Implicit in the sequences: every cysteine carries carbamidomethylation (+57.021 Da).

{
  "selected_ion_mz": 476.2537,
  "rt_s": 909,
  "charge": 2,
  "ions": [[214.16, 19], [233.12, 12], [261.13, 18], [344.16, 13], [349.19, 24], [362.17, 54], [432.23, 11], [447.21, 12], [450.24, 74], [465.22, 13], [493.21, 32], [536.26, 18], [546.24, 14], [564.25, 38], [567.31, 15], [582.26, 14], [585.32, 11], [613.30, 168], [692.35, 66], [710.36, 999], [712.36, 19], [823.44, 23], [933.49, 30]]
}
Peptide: QIPYTMAK (99%)
Modified residues: none | Theoretical neutral mass: 950.4895 Da | Explained intensity: 90% | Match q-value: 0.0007
Peak labels: a2 (214.16) | internal PYT-H2O (344.16) | y3 (349.19) | internal PYT (362.17) | y4-H2O (432.23) | y4 (450.24) | internal PYTM (493.21) | internal PYTMA (564.25) | y5 (613.30) | y6-H2O (692.35) | y6 (710.36) | y7 (823.44)

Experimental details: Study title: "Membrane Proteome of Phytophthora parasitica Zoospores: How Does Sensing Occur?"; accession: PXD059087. The sample was sourced from Phytophthora nicotianae. Recorded for this sample: material: zoospore flagella membrane fraction; time: zoospore stage; medium: V8 liquid medium, then 2% water agar for 7 days, zoospores released in water; extract: membrane-enriched (Mem-PER), SDS-PAGE gel band in-gel tryptic digest. Proteolysis: trypsin. The experiment used timsTOF Pro as its mass spectrometer.